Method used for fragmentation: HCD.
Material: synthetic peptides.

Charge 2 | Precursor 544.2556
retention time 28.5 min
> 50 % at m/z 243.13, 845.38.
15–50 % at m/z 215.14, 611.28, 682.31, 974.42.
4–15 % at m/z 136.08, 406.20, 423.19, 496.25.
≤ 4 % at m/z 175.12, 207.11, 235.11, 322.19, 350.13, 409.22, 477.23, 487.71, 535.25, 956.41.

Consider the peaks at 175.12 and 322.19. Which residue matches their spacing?
Peak-to-peak difference 147.07; matches phenylalanine (F), residue mass 147.07.

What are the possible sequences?
IEYADSSFR
Probability: 99%

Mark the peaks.
175.12 is y1, 322.19 is y2, 409.22 is y3, 496.25 is y4, 611.28 is y5, 682.31 is y6, 845.38 is y7, 423.19 is y7(2+), 974.42 is y8, 487.71 is y8(2+), 243.13 is b2, 406.20 is b3, 477.23 is b4, 956.41 is y8-H2O, 215.14 is a2, 535.25 is parent-H2O(2+), 207.11 is int(YA-CO), 235.11 is int(YA), 350.13 is int(YAD), 136.08 is imm Y

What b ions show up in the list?
b2, b3 and b4.

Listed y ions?
y1, y2, y3, y4, y5, y6, y7 and y8.

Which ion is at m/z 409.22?
m/z 409.22 corresponds to y3, i.e. the last 3 residues (SFR), charge 1+.

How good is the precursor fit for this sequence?
The calculated m/z is 544.2564, so the error is -1.4 ppm.